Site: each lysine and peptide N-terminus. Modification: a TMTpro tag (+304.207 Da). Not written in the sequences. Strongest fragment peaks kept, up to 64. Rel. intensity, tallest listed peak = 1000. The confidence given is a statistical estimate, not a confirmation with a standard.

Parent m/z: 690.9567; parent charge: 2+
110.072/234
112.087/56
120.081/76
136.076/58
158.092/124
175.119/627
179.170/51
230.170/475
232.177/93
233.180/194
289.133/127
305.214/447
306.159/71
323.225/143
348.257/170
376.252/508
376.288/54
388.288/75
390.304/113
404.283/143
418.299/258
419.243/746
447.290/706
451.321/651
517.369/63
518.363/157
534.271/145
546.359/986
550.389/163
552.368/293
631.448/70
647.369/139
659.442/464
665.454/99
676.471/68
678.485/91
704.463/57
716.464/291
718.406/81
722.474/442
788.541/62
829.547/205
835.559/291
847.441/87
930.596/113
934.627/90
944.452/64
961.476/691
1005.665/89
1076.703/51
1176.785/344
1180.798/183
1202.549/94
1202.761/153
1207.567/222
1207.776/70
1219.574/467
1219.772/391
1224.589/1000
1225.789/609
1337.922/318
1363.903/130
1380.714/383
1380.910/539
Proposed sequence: AAVIGLTK (confident)
Elemental formula: C51[13C]14H115N11[15N]4O16
Mass error: -0.6 ppm
Explained intensity: 41%
Bonds covered: 7 of 7
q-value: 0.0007
Source protein: Dehydrogenase/reductase SDR family member 6 (BDH2, Q9BUT1)
Position in protein: 152-159
Fragment assignments:
110.072/234 n/a
112.087/56 n/a
120.081/76 n/a
136.076/58 n/a
158.092/124 n/a
175.119/627 n/a
179.170/51 n/a
230.170/475 n/a
232.177/93 n/a
233.180/194 n/a
289.133/127 n/a
305.214/447 tag ion
306.159/71 n/a
323.225/143 n/a
348.257/170 a1
376.252/508 b1
376.288/54 n/a
388.288/75 n/a
390.304/113 n/a
404.283/143 n/a
418.299/258 n/a
419.243/746 n/a
447.290/706 b2
451.321/651 y1
517.369/63 n/a
518.363/157 a3
534.271/145 n/a
546.359/986 b3
550.389/163 n/a
552.368/293 y2
631.448/70 a4
647.369/139 n/a
659.442/464 b4
665.454/99 y3
676.471/68 n/a
678.485/91 n/a
704.463/57 y4-H2O
716.464/291 b5
718.406/81 n/a
722.474/442 y4
788.541/62 n/a
829.547/205 b6
835.559/291 y5
847.441/87 n/a
930.596/113 b7
934.627/90 y6
944.452/64 n/a
961.476/691 n/a
1005.665/89 y7
1076.703/51 n/a
1176.785/344 n/a
1180.798/183 n/a
1202.549/94 n/a
1202.761/153 n/a
1207.567/222 n/a
1207.776/70 n/a
1219.574/467 n/a
1219.772/391 n/a
1224.589/1000 n/a
1225.789/609 n/a
1337.922/318 n/a
1363.903/130 n/a
1380.714/383 n/a
1380.910/539 parent

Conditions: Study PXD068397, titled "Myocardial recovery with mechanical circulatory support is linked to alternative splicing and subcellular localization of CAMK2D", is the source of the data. Sampled organism(s): Homo sapiens. Digestion protease: trypsin. Instrument: Q Exactive HF-X. Charge deconvolution was applied to those fragments whose charge was readable.